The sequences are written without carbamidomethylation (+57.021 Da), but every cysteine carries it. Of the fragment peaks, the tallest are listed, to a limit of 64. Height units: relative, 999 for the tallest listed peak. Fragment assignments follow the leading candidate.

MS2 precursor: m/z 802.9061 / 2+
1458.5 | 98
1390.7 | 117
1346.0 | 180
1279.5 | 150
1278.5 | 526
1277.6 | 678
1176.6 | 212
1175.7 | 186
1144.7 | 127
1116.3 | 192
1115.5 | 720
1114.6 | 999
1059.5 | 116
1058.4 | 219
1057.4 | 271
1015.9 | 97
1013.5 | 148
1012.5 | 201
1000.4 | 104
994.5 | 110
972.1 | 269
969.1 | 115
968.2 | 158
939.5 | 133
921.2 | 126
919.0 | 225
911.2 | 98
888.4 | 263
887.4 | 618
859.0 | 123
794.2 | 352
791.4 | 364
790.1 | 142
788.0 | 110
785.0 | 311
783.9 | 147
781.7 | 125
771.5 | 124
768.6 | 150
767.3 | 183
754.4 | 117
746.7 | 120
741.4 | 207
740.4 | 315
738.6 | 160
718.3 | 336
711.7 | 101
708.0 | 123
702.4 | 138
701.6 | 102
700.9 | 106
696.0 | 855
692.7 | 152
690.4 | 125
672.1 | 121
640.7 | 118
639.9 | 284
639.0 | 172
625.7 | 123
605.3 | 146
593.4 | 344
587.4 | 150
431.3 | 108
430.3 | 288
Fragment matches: 430.3 = y_4 | 593.4 = y_5 | 740.4 = y_6 | 887.4 = y_7 | 1000.4 = y_8 | 1057.4 = y_9 | 1114.6 = y_10 | 1277.6 = y_11 | 1390.7 = y_12 | 696.0 = y_12 2+ | 605.3 = b_6 | 718.3 = b_7 | 1012.5 = b_9 | 1175.7 = b_10 | 587.4 = b_6-H2O | 994.5 = b_9-H2O | 794.2 = prec-H2O 2+ | 431.3 = y_4 isotope | 888.4 = y_7 isotope | 1013.5 = b_9 isotope | 1058.4 = y_9 isotope | 1115.5 = y_10 isotope | 1278.5 = y_11 isotope
Sequence: TLLYGGIFM(+15.99)YPADK
Confidence: near certain, 99%
Modifications: oxidation on M9
Monoisotopic mass: 1603.7956 Da
Explained intensity: 56%
Bond coverage: 9 of 13
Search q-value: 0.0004
Protein's organism: Ceratopteris richardii
Residues the ladder does not order: T1-L2, P11-K14

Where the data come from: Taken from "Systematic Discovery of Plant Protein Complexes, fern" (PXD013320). In terms of species, the sample is from Ceratopteris richardii. Conditions of this sample: run type: fraction series; material: frond extract; extract: native extract, size exclusion chromatography. Digest: trypsin. Instrument of acquisition: Orbitrap Fusion. Expect fragment mass errors of up to 0.5 m/z.